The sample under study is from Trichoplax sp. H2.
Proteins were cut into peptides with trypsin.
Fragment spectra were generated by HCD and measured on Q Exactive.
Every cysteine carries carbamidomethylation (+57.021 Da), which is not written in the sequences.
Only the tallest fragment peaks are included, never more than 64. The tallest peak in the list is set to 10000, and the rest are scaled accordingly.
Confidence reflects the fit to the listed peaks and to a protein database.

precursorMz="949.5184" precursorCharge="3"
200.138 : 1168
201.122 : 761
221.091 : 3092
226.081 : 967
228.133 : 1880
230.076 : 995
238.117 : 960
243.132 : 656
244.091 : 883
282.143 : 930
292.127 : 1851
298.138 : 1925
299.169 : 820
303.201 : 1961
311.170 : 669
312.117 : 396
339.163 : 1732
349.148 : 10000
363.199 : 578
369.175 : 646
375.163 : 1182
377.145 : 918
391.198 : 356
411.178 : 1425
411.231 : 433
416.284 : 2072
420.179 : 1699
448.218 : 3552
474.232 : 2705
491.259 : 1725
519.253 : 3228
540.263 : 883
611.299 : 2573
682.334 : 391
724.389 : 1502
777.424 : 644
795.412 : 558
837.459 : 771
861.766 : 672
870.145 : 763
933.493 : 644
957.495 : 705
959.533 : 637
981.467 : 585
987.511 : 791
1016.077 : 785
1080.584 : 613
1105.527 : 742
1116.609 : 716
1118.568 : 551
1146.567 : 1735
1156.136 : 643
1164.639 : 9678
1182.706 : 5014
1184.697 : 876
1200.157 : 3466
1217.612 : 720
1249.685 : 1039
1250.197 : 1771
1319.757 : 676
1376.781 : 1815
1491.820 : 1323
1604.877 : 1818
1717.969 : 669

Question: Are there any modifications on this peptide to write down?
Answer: Yes, list deamidation on N14.

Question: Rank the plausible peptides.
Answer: {"GYQVAPAELEAILN(deam)GHPAVLESAVIGVK": "high"}

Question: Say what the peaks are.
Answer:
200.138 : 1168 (internal-QV-CO)
201.122 : 761 (?)
221.091 : 3092 (b2)
226.081 : 967 (?)
228.133 : 1880 (internal-QV)
230.076 : 995 (?)
238.117 : 960 (?)
243.132 : 656 (internal-EL)
244.091 : 883 (?)
282.143 : 930 (?)
292.127 : 1851 (internal-YQ)
298.138 : 1925 (internal-PAE)
299.169 : 820 (internal-QVA)
303.201 : 1961 (y3)
311.170 : 669 (?)
312.117 : 396 (?)
339.163 : 1732 (?)
349.148 : 10000 (b3)
363.199 : 578 (?)
369.175 : 646 (internal-APAE)
375.163 : 1182 (?)
377.145 : 918 (?)
391.198 : 356 (internal-YQV)
411.178 : 1425 (?)
411.231 : 433 (?)
416.284 : 2072 (y4)
420.179 : 1699 (?)
448.218 : 3552 (b4)
474.232 : 2705 (?)
491.259 : 1725 (a5)
519.253 : 3228 (b5)
540.263 : 883 (internal-PAELE)
611.299 : 2573 (internal-PAELEA)
682.334 : 391 (?)
724.389 : 1502 (?)
777.424 : 644 (?)
795.412 : 558 (?)
837.459 : 771 (?)
861.766 : 672 (?)
870.145 : 763 (?)
933.493 : 644 (?)
957.495 : 705 (b19-H2O²⁺)
959.533 : 637 (y19²⁺)
981.467 : 585 (?)
987.511 : 791 (?)
1016.077 : 785 (y20²⁺)
1080.584 : 613 (y21²⁺)
1105.527 : 742 (?)
1116.609 : 716 (?)
1118.568 : 551 (?)
1146.567 : 1735 (?)
1156.136 : 643 (y23-NH3²⁺)
1164.639 : 9678 (y23²⁺)
1182.706 : 5014 (y12)
1184.697 : 876 (?)
1200.157 : 3466 (y24²⁺)
1217.612 : 720 (?)
1249.685 : 1039 (y25²⁺)
1250.197 : 1771 (y25²⁺ iso1)
1319.757 : 676 (y13)
1376.781 : 1815 (y14)
1491.820 : 1323 (y15)
1604.877 : 1818 (y16)
1717.969 : 669 (y17)

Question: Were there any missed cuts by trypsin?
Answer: No missed sites.

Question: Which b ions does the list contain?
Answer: b2, b3, b4 and b5.

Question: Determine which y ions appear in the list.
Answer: y3, y4, y12, y13, y14, y15, y16, y17, y19, y20, y21, y23, y24 and y25.

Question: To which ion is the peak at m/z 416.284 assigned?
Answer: The ion at m/z 416.284 is y4, corresponding to the last 4 residues (IGVK), charge 1+.